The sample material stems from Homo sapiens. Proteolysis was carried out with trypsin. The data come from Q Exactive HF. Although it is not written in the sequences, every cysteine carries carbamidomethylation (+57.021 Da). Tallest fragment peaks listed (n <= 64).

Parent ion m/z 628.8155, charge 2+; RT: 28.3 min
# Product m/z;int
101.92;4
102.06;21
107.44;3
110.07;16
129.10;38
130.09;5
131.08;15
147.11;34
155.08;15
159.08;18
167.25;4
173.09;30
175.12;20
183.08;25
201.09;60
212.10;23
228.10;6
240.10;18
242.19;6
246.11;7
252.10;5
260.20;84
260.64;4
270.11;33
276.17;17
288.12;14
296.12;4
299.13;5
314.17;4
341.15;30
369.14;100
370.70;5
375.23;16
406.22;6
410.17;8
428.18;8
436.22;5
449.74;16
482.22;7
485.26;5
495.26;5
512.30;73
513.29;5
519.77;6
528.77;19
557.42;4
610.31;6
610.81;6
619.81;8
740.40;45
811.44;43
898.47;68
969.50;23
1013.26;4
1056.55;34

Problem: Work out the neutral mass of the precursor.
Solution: Result 1255.616 Da; calc: (m/z − 1.00728) × 2.

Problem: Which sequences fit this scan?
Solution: EASASALDHVTR
Chance of being right: 0.99
Lower-ranked matches: nothing close

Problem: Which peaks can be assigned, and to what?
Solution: 175.12 (y(1)), 276.17 (y(2)), 375.23 (y(3)), 512.30 (y(4)), 740.40 (y(6)), 370.70 (y(6)^2), 811.44 (y(7)), 406.22 (y(7)^2), 898.47 (y(8)), 449.74 (y(8)^2), 969.50 (y(9)), 485.26 (y(9)^2), 1056.55 (y(10)), 528.77 (y(10)^2), 201.09 (b(2)), 288.12 (b(3)), 495.26 (y(4)-17), 519.77 (y(10)-18^2), 183.08 (b(2)-18), 270.11 (b(3)-18), 341.15 (b(4)-18), 428.18 (b(5)-18), 482.22 (b(10)-18^2), 102.06 (a(1)), 173.09 (a(2)), 619.81 (prec-18^2), 131.08 (internal-AS-28), 159.08 (internal-AS), 228.10 (internal-SAS-18), 246.11 (internal-SAS), 110.07 (immonium H)

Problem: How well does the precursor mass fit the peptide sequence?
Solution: +0.6 ppm, based on a calculated m/z of 628.8151.

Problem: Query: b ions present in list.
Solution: b2 and b3.